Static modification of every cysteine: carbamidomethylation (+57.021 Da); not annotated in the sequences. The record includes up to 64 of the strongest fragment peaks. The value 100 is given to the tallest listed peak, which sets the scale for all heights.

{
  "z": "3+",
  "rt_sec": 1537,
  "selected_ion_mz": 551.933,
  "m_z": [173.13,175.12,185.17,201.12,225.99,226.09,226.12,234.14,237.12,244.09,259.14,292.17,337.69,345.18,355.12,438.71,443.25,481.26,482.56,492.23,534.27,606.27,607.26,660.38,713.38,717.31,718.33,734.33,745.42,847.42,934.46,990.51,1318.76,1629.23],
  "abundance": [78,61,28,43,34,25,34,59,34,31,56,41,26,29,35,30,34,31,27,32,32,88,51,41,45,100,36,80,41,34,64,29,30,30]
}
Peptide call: MKTDMLSIQNEESK - low, 50%; alternatively MKTDMLSLQNEESK - low, 50%
The I/L forms fit the peaks equally well.
Observed mass: 1652.777 Da
Peak labels for the first candidate:
- 234.14: y(2)
- 345.18: y(3)-18
- 492.23: y(4)
- 606.27: y(5)
- 607.26: b(5)
- 717.31: y(6)-17
- 734.33: y(6)
- 847.42: y(7)
- 934.46: y(8)

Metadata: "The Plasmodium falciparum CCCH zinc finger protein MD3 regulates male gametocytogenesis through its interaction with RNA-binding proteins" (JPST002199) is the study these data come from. The study asks how the CCCH zinc finger protein MD3 controls male gametocyte development in Plasmodium falciparum. Proximity labelling (BioID) of MD3 in gametocytes, followed by mass spectrometry of the biotinylated proteins, was used to map its interaction network. Sample conditions: organism: Plasmodium falciparum. Digestion of the proteins employed trypsin. Tandem mass spectra were obtained by HCD.